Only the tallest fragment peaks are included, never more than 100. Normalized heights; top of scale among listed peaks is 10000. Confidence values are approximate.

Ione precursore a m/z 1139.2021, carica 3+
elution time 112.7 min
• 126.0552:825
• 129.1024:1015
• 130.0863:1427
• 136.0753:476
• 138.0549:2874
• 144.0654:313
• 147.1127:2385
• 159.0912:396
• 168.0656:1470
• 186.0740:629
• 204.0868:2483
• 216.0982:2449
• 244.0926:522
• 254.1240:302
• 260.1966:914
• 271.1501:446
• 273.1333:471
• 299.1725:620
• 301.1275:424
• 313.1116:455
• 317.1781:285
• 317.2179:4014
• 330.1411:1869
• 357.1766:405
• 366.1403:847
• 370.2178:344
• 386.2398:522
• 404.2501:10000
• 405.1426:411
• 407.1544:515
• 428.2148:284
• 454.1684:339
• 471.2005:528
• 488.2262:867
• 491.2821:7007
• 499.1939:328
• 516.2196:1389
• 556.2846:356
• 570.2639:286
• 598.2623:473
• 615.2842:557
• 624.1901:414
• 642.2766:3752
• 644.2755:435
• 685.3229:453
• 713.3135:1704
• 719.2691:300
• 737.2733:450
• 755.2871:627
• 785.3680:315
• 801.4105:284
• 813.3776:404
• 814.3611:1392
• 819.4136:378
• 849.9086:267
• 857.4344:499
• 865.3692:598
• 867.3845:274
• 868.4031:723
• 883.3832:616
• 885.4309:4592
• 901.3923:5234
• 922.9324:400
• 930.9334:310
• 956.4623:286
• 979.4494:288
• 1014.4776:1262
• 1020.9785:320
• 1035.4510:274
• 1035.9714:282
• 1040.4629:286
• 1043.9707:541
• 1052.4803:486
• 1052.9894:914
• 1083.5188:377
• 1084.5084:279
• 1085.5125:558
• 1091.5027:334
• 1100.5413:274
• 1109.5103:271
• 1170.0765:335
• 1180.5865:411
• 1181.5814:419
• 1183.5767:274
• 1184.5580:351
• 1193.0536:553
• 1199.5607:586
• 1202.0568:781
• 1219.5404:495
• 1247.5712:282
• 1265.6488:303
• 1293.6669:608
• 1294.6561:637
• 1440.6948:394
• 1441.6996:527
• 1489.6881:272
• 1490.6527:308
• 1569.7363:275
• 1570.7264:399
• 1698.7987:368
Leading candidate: TNNWVNRPPTLM[+15.9949]EQYNEINAISTAC[+47.9847]SSGLK - fairly confident
Error: +0.7 ppm | Explained intensity: 74% | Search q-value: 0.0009 | Source protein: Aminopeptidase N (Anpep, P97449) | Residues: 736-765 | Species: Mus musculus | Neutral mass: 3414.584 Da | Residues the ladder does not order: T1-N2, N6-R7, P8-T10, Q14-Y15, N16-E17
Ions assigned:
- 147.1127: y1
- 260.1966: y2
- 317.2179: y3
- 404.2501: y4
- 491.2821: y5
- 642.2766: y6
- 713.3135: y7
- 814.3611: y8
- 901.3923: y9
- 1014.4776: y10
- 1085.5125: y11
- 1199.5607: y12
- 216.0982: b2
- 330.1411: b3
- 516.2196: b4
- 615.2842: b5
- 885.4309: b7
- 1180.5865: b10
- 1293.6669: b11
- 1440.6948: b12
- 1569.7363: b13
- 930.9334: b15^2+
- 1052.4803: b17^2+
- 129.1024: y1-H2O
- 130.0863: y1-NH3
- 386.2398: y4-H2O
- 883.3832: y9-H2O
- 1109.5103: y20-H2O^2+
- 313.1116: b3-NH3
- 499.1939: b4-NH3
- 598.2623: b5-NH3
- 868.4031: b7-NH3
- 979.4494: b16-NH3^2+
- 1043.9707: b17-NH3^2+
- 1193.0536: b20-NH3^2+
- 488.2262: a4
- 857.4344: a7
- 244.0926: NE internal
- 271.1501: NR internal
- 273.1333: NW-CO internal
- 299.1725: INA internal
- 301.1275: NW internal
- 357.1766: NEI internal
- 370.2178: VNR internal
- 405.1426: M[+15.9949]EQ internal
- 407.1544: YNE internal
- 428.2148: EINA internal
- 685.3229: PPTLM[+15.9949]E internal
- 136.0753: imm(Y)
- 159.0912: imm(W)
- 1052.9894: b17^2+ iso1
- 1181.5814: b10 iso1
- 1441.6996: b12 iso1
- 1570.7264: b13 iso1

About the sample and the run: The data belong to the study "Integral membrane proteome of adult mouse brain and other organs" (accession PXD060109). The sample was obtained from Mus musculus. Proteolysis: trypsin.